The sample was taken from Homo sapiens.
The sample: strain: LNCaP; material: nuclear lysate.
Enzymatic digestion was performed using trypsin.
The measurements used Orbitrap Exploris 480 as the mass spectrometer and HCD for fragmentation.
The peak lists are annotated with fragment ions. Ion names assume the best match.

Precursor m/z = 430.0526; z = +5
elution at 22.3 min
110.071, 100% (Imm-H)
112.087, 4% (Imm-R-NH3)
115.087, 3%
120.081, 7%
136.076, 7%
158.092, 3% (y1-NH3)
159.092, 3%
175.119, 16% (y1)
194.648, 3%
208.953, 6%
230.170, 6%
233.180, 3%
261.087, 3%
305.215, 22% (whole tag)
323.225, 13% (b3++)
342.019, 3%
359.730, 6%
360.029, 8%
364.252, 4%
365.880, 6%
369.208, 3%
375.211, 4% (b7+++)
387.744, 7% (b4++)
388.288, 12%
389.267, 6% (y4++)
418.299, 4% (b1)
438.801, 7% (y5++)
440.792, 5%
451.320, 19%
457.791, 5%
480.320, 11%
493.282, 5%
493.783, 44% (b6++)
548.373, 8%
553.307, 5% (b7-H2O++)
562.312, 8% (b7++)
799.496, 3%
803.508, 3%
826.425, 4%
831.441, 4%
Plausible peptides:
- (tmtpro)-LRAEPDHM(ox)VLGK(tmtpro)R (high, 99%)
Modified residues: a TMTpro tag on the N-terminus, oxidation on M8 and a TMTpro tag on K12
Molecular formula: C81[13C]14H162N24[15N]4O25S
Theoretical neutral mass: 2145.2338 Da
Matched intensity: 62%
Bond coverage: 8 of 12
Protein match: Isoleucine--tRNA ligase, cytoplasmic (IARS1, P41252)
Protein positions: 892-904
Precursor neutral mass: 2145.227 Da
Residues the ladder does not order: R2-A3, P5-D6, L10-K12